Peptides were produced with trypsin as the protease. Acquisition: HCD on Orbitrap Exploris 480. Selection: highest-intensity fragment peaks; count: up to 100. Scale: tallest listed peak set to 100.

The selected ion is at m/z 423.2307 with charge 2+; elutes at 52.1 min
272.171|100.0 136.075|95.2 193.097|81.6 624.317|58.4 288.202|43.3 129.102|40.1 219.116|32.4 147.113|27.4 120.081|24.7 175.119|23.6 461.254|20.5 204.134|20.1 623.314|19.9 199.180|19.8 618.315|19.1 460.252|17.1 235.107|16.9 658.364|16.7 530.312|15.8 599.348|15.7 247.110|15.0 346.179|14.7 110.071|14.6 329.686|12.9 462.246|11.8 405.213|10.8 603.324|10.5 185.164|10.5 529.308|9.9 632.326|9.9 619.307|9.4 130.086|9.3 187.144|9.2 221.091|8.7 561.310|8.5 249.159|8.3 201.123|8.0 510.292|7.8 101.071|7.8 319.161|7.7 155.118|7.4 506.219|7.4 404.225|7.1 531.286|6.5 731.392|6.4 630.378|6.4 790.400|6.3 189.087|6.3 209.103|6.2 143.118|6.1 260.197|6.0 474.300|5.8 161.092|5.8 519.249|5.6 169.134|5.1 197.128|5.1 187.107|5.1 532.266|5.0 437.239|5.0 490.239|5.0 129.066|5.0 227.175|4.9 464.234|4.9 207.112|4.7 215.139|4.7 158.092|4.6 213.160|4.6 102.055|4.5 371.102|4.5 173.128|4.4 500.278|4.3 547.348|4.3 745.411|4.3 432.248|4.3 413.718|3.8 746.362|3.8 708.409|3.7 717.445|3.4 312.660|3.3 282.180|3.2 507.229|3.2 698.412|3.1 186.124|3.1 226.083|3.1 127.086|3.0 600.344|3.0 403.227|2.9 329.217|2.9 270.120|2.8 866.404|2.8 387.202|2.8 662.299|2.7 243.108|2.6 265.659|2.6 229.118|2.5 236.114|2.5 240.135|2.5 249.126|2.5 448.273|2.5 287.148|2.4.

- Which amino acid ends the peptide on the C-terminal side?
  R (arginine).

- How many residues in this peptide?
  It contains 7 residues.

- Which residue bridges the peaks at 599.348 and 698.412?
  It works out to 99.064, which fits valine (V) (residue mass 99.068).

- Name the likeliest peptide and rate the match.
  M(+15.99)VVIDPR
ID confidence: 99%

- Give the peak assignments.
  y1-NH3 (158.092), y1 (175.119), a2 (219.116), b2 (247.110), y2 (272.171), b3-CH4SO (282.180), b3 (346.179), y3 (387.202), y4 (500.278), b5-CH4SO (510.292), y5 (599.348), y6 (698.412)

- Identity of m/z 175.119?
  m/z 175.119 is labelled y1, which refers to the last residue (R), charge 1+.

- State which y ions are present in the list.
  y1, y2, y3, y4, y5 and y6.